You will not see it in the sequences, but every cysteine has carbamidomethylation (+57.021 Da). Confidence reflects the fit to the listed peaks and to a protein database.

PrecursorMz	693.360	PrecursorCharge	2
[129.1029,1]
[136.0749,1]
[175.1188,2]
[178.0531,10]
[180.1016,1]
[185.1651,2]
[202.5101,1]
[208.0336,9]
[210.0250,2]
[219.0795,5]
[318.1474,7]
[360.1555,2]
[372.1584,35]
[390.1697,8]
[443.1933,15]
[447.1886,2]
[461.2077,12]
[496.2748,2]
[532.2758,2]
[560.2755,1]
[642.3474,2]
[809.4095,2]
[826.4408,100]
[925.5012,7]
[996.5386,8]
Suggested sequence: ELM[+15.9949]AVPSPELQR (good)
Theoretical neutral mass: 1384.7021 Da; Precursor neutral mass: 1384.705 Da; Stretches of unproven order: E1-M3, P6-S7, P8-Q11
Fragment assignments:
175.1188 y1
642.3474 y5
826.4408 y7
925.5012 y8
996.5386 y9
390.1697 b3
461.2077 b4
560.2755 b5
809.4095 y7-NH3
372.1584 b3-H2O
443.1933 b4-H2O
496.2748 b5-CH4SO
532.2758 a5
219.0795 internal-M[+15.9949]A
318.1474 internal-M[+15.9949]AV

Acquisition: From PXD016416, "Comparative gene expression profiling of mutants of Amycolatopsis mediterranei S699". Sample source (organism): Amycolatopsis mediterranei S699. Recorded for this sample: material: cells. Proteins were digested with trypsin. Measurements were performed with Q Exactive as the instrument.